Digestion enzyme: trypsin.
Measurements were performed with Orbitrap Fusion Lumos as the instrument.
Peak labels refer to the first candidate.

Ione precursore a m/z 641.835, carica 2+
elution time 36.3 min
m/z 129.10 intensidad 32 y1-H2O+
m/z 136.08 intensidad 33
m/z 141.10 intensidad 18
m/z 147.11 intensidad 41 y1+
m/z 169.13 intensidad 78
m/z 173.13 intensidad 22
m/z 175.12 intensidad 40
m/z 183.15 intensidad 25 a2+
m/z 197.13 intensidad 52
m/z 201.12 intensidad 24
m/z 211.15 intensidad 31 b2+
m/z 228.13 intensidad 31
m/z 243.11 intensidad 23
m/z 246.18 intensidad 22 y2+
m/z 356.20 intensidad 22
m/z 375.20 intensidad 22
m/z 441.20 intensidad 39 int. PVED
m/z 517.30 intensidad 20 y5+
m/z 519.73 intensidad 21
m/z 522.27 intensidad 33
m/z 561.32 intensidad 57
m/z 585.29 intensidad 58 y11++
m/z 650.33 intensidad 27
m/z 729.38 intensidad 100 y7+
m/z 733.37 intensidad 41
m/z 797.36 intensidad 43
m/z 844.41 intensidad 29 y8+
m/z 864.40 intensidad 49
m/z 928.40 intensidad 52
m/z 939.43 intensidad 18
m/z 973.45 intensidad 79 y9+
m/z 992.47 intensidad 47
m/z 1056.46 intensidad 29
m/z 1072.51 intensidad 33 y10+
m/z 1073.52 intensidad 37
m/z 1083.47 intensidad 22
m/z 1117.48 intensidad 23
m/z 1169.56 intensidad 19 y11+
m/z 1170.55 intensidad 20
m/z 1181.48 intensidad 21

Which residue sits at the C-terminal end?
Lysine, symbol K.

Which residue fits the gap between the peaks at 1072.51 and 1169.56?
gap=97.05; residue=proline (P); residue mass=97.05

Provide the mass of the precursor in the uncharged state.
1281.655 Da; that is (m/z − 1.00728) times 2.

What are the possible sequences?
IPVEDPDGDVVK
Probability: 0.99
Other possibilities: none

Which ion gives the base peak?
m/z 729.38 = y7+; the last 7 residues (PDGDVVK), charge 1+.

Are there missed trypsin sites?
Zero.

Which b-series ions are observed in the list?
b2.

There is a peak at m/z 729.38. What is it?
The annotation at m/z 729.38 is y7+, which stands for the last 7 residues (PDGDVVK), charge 1+.